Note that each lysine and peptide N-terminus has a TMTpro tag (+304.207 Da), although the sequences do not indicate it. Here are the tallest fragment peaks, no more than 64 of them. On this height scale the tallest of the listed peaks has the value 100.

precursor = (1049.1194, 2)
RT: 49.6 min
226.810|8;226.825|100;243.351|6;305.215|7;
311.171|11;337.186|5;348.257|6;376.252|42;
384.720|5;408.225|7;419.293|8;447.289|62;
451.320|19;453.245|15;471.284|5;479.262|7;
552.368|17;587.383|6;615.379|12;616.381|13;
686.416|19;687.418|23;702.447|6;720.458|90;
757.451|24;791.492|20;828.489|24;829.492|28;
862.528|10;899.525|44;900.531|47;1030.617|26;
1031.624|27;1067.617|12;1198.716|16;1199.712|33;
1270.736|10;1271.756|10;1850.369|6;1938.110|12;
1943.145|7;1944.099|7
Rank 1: AAPAAAAAPAPAAAPATK - 99%
Share of listed intensity explained: 68%; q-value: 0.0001; Order taken from the database: P3-A4, P9-A10, P11-A12, P15-A16
Fragment assignments: whole tag = 305.215; APAA internal = 311.171; APAP internal = 337.186; a1 = 348.257; b1 = 376.252; PAPAA internal = 408.225; a2 = 419.293; b2 = 447.289; y1 = 451.320; PAAAAA internal = 453.245; PAPAAA internal = 479.262; y2 = 552.368; a4 = 587.383; b4 = 615.379; b5 = 686.416; y4-18 = 702.447; y4 = 720.458; b6 = 757.451; y5 = 791.492; b7 = 828.489; y6 = 862.528; b8 = 899.525; b8 isotope = 900.531; y8 = 1030.617; y8 isotope = 1031.624; b10 = 1067.617; y10 = 1198.716

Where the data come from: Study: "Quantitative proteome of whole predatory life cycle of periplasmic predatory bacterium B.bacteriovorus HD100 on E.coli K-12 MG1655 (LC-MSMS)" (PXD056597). This sample is of Bdellovibrio bacteriovorus HD100 origin. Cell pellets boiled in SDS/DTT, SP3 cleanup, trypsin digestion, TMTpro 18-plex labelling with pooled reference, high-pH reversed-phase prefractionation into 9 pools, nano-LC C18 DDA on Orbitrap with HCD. The sample: strain: HD100 and K-12 MG1655; material: cell pellet; genotype: wild type; medium: Ca/HEPES buffer. The digestion used trypsin. Mass spectrometer: Orbitrap Fusion Lumos.